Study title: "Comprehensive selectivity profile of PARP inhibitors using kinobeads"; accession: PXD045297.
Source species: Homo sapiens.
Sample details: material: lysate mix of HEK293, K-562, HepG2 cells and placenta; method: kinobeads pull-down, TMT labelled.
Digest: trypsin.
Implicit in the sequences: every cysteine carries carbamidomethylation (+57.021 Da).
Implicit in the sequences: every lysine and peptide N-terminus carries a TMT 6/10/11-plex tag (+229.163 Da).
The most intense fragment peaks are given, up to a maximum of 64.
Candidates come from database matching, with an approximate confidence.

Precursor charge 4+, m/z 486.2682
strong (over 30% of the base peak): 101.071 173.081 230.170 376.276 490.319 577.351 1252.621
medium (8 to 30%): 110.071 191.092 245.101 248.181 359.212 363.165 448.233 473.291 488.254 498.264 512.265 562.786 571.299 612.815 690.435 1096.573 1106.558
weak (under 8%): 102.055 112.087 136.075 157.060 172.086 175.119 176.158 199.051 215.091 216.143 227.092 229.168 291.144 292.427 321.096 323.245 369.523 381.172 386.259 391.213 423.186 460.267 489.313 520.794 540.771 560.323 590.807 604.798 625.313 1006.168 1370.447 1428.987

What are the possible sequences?
1) EEHRNQTQLSNK (prob. 0.99)

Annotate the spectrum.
{"y1 +K": 376.276, "y2 +N": 490.319, "y3 +S": 577.351, "y4 +L": 690.435, "y6^2 +TQ": 460.267, "b1 +E": 359.212, "b2 +E": 488.254, "b3 +H": 625.313, "b4^2 +R": 391.213, "b5^2 +N": 448.233, "b6^2 +Q": 512.265, "b7^2 +T": 562.786, "b8 +Q": 1252.621, "y2-NH3": 473.291, "y3-NH3": 560.323, "b7-H2O": 1106.558, "imm Q": 101.071, "imm E": 102.055, "imm H": 110.071, "imm R-NH3": 112.087, "tag ion": 230.170}

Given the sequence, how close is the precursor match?
Since the calculated m/z is 486.2681, the error works out to +0.2 ppm.

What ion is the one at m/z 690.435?
m/z 690.435 is labelled y4, which refers to the last 4 residues (LSNK), charge 1+.

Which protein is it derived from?
Serine/threonine-protein kinase 10 (STK10, O94804), residues 575 to 586.